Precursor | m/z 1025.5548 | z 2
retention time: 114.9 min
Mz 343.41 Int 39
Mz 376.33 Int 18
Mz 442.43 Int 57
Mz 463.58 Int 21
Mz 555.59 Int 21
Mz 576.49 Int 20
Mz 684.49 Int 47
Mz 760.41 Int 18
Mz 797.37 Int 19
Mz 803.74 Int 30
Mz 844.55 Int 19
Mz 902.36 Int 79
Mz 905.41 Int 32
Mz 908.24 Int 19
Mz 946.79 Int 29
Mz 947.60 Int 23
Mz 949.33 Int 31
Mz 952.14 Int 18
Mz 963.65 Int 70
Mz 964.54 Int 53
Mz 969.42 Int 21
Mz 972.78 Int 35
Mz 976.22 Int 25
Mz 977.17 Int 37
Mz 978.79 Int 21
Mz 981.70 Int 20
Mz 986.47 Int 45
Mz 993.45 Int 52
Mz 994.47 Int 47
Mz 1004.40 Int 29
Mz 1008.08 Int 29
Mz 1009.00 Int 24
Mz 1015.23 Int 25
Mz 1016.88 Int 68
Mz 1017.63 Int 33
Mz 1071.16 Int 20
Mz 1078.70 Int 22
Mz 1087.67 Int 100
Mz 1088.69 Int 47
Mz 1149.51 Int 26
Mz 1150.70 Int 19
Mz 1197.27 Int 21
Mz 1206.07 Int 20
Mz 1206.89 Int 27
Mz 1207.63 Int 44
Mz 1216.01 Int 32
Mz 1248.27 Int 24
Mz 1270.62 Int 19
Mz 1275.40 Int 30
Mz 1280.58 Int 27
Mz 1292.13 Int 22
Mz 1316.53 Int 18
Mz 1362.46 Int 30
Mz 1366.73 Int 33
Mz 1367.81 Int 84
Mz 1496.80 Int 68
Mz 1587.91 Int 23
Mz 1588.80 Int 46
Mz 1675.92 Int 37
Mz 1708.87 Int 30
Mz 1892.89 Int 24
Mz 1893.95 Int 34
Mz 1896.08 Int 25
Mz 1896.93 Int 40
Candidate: (+229.16)-LVIEC(+57.02)GADC(+57.02)NILSK(+229.16)
Confidence: 99%
PTMs: a TMT 6/10/11-plex tag on the N-terminus, carbamidomethylation on C5, carbamidomethylation on C9 and a TMT 6/10/11-plex tag on K14
Monoisotopic mass: 2049.1004 Da
Error: -2.6 ppm
Explained intensity: 33%
Precursor neutral mass: 2049.095 Da
Order not fixed by the main ion series: G6-A7, N10-I11
What each peak is: 1087.67 -> b8, 963.65 -> y6, 1016.88 -> prec-H2O++, 442.43 -> b2, 964.54 -> y6 isotope, 1088.69 -> b8 isotope, 684.49 -> b4, 343.41 -> b1, 1366.73 -> y10, 803.74 -> y5, 1206.89 -> y9, 1587.91 -> b12, 1078.70 -> y7, 463.58 -> y2, 555.59 -> b3, 576.49 -> y3, 844.55 -> b5, 376.33 -> y1

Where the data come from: Source species: Homo sapiens. Digest: trypsin. Spectra were recorded on Orbitrap Fusion Lumos using CID fragmentation. Fragment masses are of low resolution, good to about 0.5 m/z.